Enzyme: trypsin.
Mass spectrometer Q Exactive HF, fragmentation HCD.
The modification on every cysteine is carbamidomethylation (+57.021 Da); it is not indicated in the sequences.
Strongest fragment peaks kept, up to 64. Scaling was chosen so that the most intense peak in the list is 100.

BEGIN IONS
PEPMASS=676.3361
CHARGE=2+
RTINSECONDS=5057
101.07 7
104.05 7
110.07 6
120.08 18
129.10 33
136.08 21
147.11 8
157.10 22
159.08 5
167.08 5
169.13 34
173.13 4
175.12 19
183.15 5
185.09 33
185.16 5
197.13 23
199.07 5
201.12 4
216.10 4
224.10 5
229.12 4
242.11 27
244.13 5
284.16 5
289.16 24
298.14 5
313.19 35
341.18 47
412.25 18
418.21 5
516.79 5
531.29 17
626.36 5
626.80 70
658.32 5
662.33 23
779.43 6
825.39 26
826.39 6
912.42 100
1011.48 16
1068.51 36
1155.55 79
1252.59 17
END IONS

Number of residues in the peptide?
Number of residues: 12.

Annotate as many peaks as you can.
m/z 175.12: y1 +R
m/z 289.16: y2 +N
m/z 418.21: y3 +E
m/z 531.29: y4 +L
m/z 662.33: y5 +M
m/z 825.39: y6 +Y
m/z 912.42: y7 +S
m/z 1011.48: y8 +V
m/z 1068.51: y9 +G
m/z 1155.55: y10 +S
m/z 1252.59: y11 +P
m/z 626.80: y11++
m/z 197.13: b2 +VP
m/z 284.16: b3 +S
m/z 341.18: b4 +G
m/z 169.13: a2
m/z 313.19: a4
m/z 129.10: int GV-CO
m/z 157.10: int GV
m/z 167.08: int PS-H2O
m/z 185.09: int PS
m/z 224.10: int PSG-H2O
m/z 242.11: int PSG
m/z 244.13: int SGV
m/z 104.05: immonium M
m/z 136.08: immonium Y

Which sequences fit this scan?
VPSGVSYMLENR
Probability correct: 0.99
Other candidates: none in contention

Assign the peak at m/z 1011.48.
At m/z 1011.48: y8, corresponding to the last 8 residues (VSYMLENR), charge 1+.

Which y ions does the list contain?
y1, y2, y3, y4, y5, y6, y7, y8, y9, y10 and y11.

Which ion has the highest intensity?
That's y7 at m/z 912.42, in other words the last 7 residues (SYMLENR), charge 1+.